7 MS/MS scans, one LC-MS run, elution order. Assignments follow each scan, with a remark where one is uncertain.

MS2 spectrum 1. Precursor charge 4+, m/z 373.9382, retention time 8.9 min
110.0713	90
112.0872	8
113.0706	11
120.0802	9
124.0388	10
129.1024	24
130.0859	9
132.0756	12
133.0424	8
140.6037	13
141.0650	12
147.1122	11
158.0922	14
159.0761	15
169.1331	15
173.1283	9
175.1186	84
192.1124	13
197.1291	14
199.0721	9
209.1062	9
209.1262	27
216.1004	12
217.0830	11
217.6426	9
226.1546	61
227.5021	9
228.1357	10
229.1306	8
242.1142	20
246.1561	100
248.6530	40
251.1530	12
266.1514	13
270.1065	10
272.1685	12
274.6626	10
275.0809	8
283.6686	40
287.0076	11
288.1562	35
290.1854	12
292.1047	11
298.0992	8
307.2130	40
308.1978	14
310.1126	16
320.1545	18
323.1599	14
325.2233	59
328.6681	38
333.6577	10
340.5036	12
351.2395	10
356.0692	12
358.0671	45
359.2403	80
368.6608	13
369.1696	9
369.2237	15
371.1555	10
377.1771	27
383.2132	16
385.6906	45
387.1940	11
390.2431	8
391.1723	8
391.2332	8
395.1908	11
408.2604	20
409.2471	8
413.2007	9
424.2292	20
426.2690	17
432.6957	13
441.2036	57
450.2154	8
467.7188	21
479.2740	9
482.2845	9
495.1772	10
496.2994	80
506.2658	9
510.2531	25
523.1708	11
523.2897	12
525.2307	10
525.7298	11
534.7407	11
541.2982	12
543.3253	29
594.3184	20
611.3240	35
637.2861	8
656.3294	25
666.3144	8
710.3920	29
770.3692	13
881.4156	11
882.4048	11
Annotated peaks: nothing assigned
Top hit: none found

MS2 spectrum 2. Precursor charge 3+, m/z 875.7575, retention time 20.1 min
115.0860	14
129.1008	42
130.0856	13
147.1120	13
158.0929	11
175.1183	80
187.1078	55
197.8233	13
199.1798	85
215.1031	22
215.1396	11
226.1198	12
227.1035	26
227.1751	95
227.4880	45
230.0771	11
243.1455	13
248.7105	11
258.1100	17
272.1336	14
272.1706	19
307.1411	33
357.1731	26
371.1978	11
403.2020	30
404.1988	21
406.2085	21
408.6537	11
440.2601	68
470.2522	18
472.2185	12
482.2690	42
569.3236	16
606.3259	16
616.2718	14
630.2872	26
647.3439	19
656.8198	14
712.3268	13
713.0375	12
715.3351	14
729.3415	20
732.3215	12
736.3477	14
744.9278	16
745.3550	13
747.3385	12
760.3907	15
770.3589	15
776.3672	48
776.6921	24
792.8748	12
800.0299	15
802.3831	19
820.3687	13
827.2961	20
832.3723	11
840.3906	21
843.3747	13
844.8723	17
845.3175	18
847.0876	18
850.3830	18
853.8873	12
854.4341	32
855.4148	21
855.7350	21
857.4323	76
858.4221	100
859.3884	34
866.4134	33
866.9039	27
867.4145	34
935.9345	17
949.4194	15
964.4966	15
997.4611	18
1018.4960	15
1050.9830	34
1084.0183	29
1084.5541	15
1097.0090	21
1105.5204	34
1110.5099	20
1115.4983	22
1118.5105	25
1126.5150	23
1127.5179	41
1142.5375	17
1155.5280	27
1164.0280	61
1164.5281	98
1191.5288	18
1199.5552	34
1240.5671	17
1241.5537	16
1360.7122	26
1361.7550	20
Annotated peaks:
  147.11 y1+ +K
  647.34 y5+
  776.37 y6+ +E
  1018.50 y8+ +EL
  935.93 y15++
  1050.98 y17++ +TE
  1115.50 y18++ +E
  1164.03 y19++ +P
  1199.56 y20++ +A
  800.03 y20+++
  227.18 b2+ +LL
  129.10 y1-H2O+
  130.09 y1-NH3+
  1155.53 y19-NH3++
  859.39 b15-H2O++
  199.18 a2+
  1164.53 y19++ isotope
Top hit: LLAPETETHQQETQELEENKEK as its M+1 isotope
Probability correct: 90%
Not ruled out: -
Mods: none
Molecular formula: C110H178N30O44
Residues the ladder does not order: T6-E7, T8-Q14, E15-L16, E18-E21

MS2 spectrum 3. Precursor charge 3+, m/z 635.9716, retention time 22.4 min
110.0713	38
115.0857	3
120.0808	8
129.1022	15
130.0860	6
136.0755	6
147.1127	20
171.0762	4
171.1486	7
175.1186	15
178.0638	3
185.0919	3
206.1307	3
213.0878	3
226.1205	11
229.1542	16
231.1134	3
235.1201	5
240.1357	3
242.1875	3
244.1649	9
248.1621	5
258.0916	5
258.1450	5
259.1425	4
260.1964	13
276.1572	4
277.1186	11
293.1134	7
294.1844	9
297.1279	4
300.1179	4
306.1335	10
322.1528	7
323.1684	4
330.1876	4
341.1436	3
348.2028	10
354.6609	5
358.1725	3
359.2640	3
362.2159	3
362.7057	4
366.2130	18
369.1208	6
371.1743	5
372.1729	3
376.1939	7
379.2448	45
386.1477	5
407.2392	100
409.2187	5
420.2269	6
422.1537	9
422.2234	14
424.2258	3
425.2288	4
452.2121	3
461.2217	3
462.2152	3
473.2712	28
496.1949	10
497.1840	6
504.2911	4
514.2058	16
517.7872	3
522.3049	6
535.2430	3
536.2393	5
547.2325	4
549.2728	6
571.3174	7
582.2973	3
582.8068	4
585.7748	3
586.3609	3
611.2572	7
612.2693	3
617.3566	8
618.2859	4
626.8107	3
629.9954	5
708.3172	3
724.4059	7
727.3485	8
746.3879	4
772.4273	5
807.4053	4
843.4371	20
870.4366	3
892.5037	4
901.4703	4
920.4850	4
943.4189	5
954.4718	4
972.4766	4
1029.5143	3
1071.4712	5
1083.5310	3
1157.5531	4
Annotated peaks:
  147.11 y1+ +K
  248.16 y2+ +T
  473.27 y4+ +PQ
  586.36 y5+ +I
  746.39 y6+ +C[Carbamidomethyl]
  843.44 y7+ +P
  422.22 y7++
  972.48 y8+ +E
  226.12 b2+ +QP
  386.15 b3+ +C[Carbamidomethyl]
  514.21 b4+ +Q
  611.26 b5+ +P
  708.32 b6+ +P
  129.10 y1-H2O+
  130.09 y1-NH3+
  954.47 y8-H2O+
  1083.53 y9-NH3+
  369.12 b3-NH3+
  496.19 b4-H2O+
  497.18 b4-NH3+
  323.17 internal QPP
  371.17 internal PC[Carbamidomethyl]I
  420.23 internal QPPP
  452.21 internal PPQE
Top hit: QPC[Carbamidomethyl]QPPPQEPC[Carbamidomethyl]IPQTK as its M+1 isotope
Probability correct: 99%
Not ruled out: -
Mods: carbamidomethylation on C3 and carbamidomethylation on C11
Molecular formula: C81H129N23O26S2
Residues the ladder does not order: Q1-P2, P7-Q8, P13-Q14

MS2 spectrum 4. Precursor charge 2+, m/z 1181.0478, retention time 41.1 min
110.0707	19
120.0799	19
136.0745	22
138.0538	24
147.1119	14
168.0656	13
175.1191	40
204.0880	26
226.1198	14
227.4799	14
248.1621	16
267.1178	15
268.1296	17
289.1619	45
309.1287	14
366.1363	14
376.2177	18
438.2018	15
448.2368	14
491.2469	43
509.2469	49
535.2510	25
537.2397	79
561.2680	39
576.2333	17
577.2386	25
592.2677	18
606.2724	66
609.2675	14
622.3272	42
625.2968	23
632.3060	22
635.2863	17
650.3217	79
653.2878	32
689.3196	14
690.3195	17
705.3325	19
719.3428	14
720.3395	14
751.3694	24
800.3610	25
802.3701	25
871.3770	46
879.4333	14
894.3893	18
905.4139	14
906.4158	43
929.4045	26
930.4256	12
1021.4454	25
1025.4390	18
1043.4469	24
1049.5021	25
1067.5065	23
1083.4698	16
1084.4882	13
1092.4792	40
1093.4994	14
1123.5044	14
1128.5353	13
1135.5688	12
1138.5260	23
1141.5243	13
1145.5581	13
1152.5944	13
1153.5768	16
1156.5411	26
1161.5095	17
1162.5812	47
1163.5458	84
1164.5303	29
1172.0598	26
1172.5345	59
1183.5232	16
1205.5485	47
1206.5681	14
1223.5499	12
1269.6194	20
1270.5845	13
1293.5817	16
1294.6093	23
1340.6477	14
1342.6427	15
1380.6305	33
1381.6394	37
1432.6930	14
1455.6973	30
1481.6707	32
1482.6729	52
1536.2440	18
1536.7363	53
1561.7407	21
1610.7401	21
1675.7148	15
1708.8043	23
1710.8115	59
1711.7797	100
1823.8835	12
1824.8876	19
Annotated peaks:
  147.11 y1+ +K
  248.16 y2+ +T
  376.22 y3+ +Q
  491.25 y4+ +D
  606.27 y5+ +N[Deamidated]
  705.33 y6+ +V
  906.42 y8+ +NS
  1021.45 y9+ +D
  1092.48 y10+ +A
  1205.55 y11+ +L
  1432.69 y13+ +NI
  1561.74 y14+ +E
  1708.80 y15+ +F
  653.29 b6+
  800.36 b7+ +F
  929.40 b8+ +E
  1043.45 b9+ +N
  1156.54 b10+ +I
  1269.62 b11+ +L
  1340.65 b12+ +A
  1455.70 b13+ +D
  635.29 b6-H2O+
  1025.44 b9-H2O+
  1138.53 b10-H2O+
  719.34 b13-H2O++
  625.30 a6+
  1128.54 a10+
  1172.06 prec-H2O++
  1172.53 prec-NH3++
  110.07 immonium H
  120.08 immonium F
Top hit: ELTDGHFENILADNSVN[Deamidated]DQTK
Probability correct: 99%
Not ruled out: -
Mods: deamidation on N17
Molecular formula: C99H153N27O40
Residues the ladder does not order: E1-H6, N14-S15

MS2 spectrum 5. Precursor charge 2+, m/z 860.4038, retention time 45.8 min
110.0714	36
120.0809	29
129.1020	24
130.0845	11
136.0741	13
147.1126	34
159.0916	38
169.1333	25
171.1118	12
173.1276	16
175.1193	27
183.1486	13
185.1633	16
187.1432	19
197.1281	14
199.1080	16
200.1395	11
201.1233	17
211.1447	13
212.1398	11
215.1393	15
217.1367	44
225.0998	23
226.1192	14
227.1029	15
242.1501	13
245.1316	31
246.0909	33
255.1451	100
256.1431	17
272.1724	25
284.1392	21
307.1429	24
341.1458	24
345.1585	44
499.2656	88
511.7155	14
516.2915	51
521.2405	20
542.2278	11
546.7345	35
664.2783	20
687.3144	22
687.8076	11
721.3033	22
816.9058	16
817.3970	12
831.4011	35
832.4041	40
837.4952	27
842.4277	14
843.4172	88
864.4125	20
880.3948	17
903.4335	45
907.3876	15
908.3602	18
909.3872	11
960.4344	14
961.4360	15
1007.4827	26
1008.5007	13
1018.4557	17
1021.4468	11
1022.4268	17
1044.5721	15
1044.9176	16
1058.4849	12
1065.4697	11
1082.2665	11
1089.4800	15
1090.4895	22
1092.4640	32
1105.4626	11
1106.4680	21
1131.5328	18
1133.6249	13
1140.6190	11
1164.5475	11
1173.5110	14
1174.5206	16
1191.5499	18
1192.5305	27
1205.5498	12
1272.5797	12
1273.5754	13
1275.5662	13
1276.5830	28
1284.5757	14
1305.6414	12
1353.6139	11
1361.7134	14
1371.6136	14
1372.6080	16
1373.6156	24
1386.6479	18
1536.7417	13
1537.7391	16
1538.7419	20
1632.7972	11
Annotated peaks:
  147.11 y1+ +K
  521.24 y4+ +MQD
  831.40 y7+ +PNV
  960.43 y8+ +E
  1089.48 y9+ +E
  1275.57 y10+ +W
  1372.61 y11+ +P
  245.13 b2+ +LM
  129.10 y1-H2O+
  130.08 y1-NH3+
  217.14 a2+
  159.09 immonium W
  832.40 y7+ isotope
  961.44 y8+ isotope
  1090.49 y9+ isotope
  1373.62 y11+ isotope
Top hit: LMTPWEEPNVMQDK as its M+2 isotope
Probability correct: 90%
Not ruled out: -
Mods: none
Molecular formula: C75H116N18O24S2
Residues the ladder does not order: L1-M2, P8-V10, M11-D13

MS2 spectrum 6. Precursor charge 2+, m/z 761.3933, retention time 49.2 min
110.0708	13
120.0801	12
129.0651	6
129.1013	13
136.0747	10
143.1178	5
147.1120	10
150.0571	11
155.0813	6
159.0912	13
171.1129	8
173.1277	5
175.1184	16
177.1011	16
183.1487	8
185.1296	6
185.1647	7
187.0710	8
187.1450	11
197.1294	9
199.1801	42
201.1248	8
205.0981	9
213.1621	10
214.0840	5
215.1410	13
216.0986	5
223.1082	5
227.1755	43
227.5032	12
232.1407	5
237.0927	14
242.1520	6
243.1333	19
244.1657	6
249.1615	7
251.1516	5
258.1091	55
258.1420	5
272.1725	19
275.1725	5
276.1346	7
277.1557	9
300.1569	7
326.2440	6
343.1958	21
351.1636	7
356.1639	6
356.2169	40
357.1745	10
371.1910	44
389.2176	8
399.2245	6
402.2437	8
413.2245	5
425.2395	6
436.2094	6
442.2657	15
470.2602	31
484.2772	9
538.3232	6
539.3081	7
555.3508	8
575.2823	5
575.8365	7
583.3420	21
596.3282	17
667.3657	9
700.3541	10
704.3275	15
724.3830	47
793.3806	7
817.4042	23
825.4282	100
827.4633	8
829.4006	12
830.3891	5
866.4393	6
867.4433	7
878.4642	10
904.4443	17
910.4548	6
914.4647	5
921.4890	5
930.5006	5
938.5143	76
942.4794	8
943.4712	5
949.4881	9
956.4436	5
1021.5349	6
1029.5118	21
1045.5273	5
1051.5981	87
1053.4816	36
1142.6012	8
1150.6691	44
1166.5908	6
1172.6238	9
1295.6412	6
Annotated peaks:
  150.06 y1+ +M
  237.09 y2+ +S
  793.38 y7+
  956.44 y8+ +Y
  1053.48 y9+ +P
  1166.59 y10+ +I
  1295.64 y11+ +E
  227.18 b2+ +IL
  356.22 b3+ +E
  1172.62 b10+
  575.28 y10-NH3++
  199.18 a2+
  136.07 immonium Y
Top hit: ILEIPYKGEELSM
Probability correct: 99%
Not ruled out: -
Mods: none
Molecular formula: C69H112N14O22S
Specificity: one end was not made by the enzyme
Residues the ladder does not order: K7-E10

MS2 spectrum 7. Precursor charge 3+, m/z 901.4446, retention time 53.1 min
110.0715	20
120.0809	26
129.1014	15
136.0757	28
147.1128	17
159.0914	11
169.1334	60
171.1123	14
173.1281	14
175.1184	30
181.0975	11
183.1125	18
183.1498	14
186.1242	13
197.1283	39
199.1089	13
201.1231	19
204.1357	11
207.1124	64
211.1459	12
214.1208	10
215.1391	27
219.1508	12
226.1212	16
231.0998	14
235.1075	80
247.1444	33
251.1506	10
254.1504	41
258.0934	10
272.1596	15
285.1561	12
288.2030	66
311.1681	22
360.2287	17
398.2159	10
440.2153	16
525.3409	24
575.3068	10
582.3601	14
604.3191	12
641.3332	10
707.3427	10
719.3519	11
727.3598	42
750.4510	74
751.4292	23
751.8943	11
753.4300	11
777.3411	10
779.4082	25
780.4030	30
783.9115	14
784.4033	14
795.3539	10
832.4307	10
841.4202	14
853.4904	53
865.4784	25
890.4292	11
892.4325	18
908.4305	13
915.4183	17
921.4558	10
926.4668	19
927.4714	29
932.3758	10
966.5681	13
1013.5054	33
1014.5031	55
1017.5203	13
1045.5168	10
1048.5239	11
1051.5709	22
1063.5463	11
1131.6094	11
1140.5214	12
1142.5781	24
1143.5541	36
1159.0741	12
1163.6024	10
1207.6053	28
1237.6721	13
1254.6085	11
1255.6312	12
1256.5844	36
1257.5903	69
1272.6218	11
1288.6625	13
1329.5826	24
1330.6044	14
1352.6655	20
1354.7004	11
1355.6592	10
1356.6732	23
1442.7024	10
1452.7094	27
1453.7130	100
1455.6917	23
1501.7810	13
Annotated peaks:
  147.11 y1+ +K
  525.34 y5+
  582.36 y6+ +G
  750.45 y8+ +PA
  865.48 y9+ +D
  1051.57 y11+ +SV
  1352.67 y14+ +N[Deamidated]GE
  841.42 y17++ +PTM
  1048.52 y21++
  231.10 b2+ +TE
  908.43 b8+
  129.10 y1-H2O+
  1163.60 y12-NH3+
  120.08 immonium F
Top hit: TEFTQGMILPTMN[Deamidated]GESVDPAGPPALK
Probability correct: 80%
Not ruled out: something unlisted (prob. 20%)

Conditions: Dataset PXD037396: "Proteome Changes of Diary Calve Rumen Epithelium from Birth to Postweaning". Material from Bos taurus was analysed. Experimental condition: strain: Holstein; material: rumen epithelium. Peptides were produced with trypsin as the protease. MS/MS on Q Exactive HF, fragmentation by HCD.